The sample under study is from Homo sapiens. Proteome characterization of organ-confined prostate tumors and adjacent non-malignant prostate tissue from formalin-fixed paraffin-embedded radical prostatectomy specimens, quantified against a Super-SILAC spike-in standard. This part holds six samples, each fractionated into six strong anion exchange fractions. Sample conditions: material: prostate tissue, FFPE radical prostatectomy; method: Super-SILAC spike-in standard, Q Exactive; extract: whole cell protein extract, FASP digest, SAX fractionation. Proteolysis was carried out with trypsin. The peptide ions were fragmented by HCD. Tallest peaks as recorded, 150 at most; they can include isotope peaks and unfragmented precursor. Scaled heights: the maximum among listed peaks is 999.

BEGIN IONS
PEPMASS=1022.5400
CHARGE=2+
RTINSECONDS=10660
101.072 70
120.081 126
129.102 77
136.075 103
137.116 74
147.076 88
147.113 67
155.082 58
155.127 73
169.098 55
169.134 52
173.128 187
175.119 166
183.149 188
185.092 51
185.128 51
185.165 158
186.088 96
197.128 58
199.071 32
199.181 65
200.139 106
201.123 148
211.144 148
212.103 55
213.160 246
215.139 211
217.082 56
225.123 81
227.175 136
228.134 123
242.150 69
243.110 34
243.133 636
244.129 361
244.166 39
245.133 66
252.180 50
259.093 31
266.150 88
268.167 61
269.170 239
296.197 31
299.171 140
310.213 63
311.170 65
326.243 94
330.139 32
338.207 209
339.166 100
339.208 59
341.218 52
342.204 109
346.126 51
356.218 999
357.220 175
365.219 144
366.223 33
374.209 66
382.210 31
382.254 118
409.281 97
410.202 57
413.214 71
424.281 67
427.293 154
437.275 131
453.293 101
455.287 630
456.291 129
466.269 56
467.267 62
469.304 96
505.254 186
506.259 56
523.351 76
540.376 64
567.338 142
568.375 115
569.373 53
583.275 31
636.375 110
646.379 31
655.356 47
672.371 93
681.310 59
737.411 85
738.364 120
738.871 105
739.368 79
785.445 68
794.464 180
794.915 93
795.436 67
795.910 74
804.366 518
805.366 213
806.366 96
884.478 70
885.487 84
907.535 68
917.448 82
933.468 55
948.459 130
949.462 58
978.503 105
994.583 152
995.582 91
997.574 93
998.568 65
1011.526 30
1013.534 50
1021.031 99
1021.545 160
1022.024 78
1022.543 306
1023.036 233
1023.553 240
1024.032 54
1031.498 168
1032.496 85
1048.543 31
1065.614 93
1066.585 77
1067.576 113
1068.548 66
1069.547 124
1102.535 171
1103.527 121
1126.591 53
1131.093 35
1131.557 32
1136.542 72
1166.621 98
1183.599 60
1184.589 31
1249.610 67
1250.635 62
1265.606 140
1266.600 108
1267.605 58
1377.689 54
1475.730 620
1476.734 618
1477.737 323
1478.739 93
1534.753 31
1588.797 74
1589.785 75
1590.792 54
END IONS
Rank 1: ELLVLPIYANLPSDMQAR as its M+1 isotope (90%)
Modified residues: none; Formula: C92H151N23O27S; Theoretical neutral mass: 2042.0870 Da; Share of listed intensity explained: 56%; Bonds covered: 12 of 17; Taxon: Homo sapiens; Observed mass: 2043.065 Da (M+1 peak)
Fragment annotation: 175.12 y1 | 374.21 y3 | 505.25 y4 | 804.37 y7 | 917.45 y8 | 1031.50 y9 | 1102.54 y10 | 1265.61 y11 | 1475.73 y13 | 738.36 y13++ | 1588.80 y14 | 794.92 y14++ | 243.13 b2 | 356.22 b3 | 455.29 b4 | 568.38 b5 | 225.12 b2-H2O | 338.21 b3-H2O | 437.28 b4-H2O | 994.58 b9-H2O | 215.14 a2 | 427.29 a4 | 540.38 a5 | 1013.53 parent-NH3++ | 183.15 internal-LP-CO | 185.09 internal-PS | 185.17 internal-LV-CO | 186.09 internal-AN | 199.18 internal-LL-CO | 200.14 internal-NL-CO | 211.14 internal-LP | 213.16 internal-LV | 227.18 internal-LL | 228.13 internal-NL | 299.17 internal-ANL | 310.21 internal-VLP | 326.24 internal-LLV | 672.37 internal-PIYANL | 101.07 imm(Q) | 136.08 imm(Y) | 339.21 b3-H2O M+1 | 357.22 b3 M+1 | 456.29 b4 M+1 | 506.26 y4 M+1 | 569.37 b5 M+1 | 738.87 y13++ M+1 | 739.37 y13++ M+2 | 805.37 y7 M+1 | 806.37 y7 M+2 | 995.58 b9-H2O M+1 | 1032.50 y9 M+1 | 1266.60 y11 M+1 | 1267.61 y11 M+2 | 1476.73 y13 M+1 | 1477.74 y13 M+2 | 1478.74 y13 M+3